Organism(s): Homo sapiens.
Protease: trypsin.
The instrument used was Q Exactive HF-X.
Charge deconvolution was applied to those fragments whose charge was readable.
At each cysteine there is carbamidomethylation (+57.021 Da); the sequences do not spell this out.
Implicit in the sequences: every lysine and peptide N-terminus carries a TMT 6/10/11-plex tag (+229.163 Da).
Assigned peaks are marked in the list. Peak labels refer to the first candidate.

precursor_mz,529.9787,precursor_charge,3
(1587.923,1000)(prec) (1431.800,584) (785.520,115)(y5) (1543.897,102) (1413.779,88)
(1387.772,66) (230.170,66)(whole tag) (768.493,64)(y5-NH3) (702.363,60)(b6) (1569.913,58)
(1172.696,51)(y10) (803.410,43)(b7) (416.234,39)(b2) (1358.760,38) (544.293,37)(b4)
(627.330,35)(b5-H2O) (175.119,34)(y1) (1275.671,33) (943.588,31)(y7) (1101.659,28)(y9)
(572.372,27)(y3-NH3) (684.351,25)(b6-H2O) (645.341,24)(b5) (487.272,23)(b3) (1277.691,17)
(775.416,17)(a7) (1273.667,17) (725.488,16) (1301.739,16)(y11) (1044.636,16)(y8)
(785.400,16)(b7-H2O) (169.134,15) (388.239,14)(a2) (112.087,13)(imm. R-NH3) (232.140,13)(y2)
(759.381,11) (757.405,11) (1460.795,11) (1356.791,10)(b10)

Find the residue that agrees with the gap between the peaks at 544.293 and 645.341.
A gap of 101.048 fits threonine (T), residue mass 101.048.

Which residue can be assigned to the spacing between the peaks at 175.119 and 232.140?
The match is glycine (G): gap 57.021, residue mass 57.021.

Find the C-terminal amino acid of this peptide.
Arginine, i.e. R.

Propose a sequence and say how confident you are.
1) GEAGTGTPVKGR, 99%

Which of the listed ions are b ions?
b2, b3, b4, b5, b6, b7 and b10.

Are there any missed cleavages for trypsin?
Yes; the enzyme missed 1, after K10.